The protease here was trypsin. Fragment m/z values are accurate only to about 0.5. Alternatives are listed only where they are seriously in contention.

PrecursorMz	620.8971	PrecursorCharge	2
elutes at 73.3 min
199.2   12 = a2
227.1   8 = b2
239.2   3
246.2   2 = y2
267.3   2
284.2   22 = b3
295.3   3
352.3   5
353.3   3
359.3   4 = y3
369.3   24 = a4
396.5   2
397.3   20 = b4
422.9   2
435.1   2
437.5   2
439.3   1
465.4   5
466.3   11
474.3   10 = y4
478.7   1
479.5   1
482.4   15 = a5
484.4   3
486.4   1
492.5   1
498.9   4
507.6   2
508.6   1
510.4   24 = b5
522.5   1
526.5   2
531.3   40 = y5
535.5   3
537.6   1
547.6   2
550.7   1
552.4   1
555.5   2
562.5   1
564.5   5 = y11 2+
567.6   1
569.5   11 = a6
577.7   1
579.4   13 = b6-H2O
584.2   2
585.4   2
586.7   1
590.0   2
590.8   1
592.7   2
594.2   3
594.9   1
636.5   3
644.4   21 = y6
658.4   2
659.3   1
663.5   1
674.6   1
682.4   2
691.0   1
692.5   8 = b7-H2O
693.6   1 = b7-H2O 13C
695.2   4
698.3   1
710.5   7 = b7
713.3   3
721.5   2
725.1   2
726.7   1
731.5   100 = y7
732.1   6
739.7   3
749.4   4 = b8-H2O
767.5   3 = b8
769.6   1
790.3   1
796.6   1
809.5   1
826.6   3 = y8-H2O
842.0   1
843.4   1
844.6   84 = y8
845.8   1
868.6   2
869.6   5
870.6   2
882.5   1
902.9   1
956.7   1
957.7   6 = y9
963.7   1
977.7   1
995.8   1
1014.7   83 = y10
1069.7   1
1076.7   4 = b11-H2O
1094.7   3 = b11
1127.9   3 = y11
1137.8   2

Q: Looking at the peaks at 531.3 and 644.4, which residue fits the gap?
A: The peaks are 113.1 apart, matching leucine or isoleucine (L/I) with residue mass 113.1.

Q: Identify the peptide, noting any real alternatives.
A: LIGLLSIGDLVK
Posterior probability: 0.99

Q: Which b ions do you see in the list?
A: b2, b3, b4, b5, b7, b8 and b11.

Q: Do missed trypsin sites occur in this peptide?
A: None.

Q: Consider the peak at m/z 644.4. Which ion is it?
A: m/z 644.4 is assigned as y6, that is, the last 6 residues (IGDLVK), charge 1+.